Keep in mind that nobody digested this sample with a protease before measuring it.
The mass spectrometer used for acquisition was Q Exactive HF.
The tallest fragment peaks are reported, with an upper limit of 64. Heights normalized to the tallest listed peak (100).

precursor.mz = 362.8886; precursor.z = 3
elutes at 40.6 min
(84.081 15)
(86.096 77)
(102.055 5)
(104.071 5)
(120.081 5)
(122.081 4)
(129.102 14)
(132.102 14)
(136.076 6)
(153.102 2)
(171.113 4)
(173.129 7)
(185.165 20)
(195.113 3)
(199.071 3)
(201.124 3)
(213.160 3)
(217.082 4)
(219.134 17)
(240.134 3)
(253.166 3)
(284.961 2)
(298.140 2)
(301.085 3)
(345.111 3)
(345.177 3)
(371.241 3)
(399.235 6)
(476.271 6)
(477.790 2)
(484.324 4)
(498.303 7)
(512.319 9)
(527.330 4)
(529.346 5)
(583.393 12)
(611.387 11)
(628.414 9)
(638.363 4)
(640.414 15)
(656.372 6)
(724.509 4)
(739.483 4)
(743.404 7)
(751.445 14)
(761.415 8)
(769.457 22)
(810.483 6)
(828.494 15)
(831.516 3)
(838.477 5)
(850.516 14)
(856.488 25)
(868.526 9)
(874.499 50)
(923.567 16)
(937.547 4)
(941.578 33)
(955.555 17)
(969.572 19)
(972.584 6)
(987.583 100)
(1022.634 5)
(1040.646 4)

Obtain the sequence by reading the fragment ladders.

At charge 3+, a precursor m/z of 362.8886 gives a neutral mass of 1085.644 Da.

The y series goes from the C-terminus, and its starting value is water plus a proton (19.018):
y1 132.102: +113.084 = L/I
y2 219.134: +87.032 = S
y4 476.271: +257.137 = possibly E + K, or R + T (order not shown)
y? 874.499: +398.228 = an unresolved gap
y? 987.583: +113.084 = L/I
Last y ion to whole peptide (MH+): 99.07 = V

b series from the N-terminal end, starting value H+ (1.007):
b2 213.160: +212.153 = possibly L/I + V (order not shown)
b4 498.303: +285.143 = possibly E + R, or V + W (order not shown)
b5 611.387: +113.084 = L/I
b6 739.483: +128.096 = K
b7 868.526: +129.043 = E
b8 955.555: +87.029 = S
(MH+ - H2O) less the final b ion: 113.09 = L/I

Result: VL<gap 285.143>LKESL, incomplete where a mass is shown. Mass does not tell L from I, so L stands for either.

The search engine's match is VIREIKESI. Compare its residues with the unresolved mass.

285.143 Da is RE, whose residues add up to 285.144.
The peptide's calculated mass is 1085.644 Da.

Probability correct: 0.99
Peak identities:
84.081: imm(K-NH3)
86.096: imm(L/I)
102.055: imm(E)
132.102: y1
185.165: a2
199.071: ES-H2O internal
201.124: y2-H2O
213.160: b2
217.082: ES internal
219.134: y2
345.177: KES internal
399.235: IRE internal
476.271: y4
498.303: b4
512.319: IREI internal
527.330: REIK internal
583.393: a5
611.387: b5
739.483: b6
850.516: b7-H2O
856.488: y7-H2O
868.526: b7
874.499: y7
937.547: b8-H2O
955.555: b8
969.572: y8-H2O
987.583: y8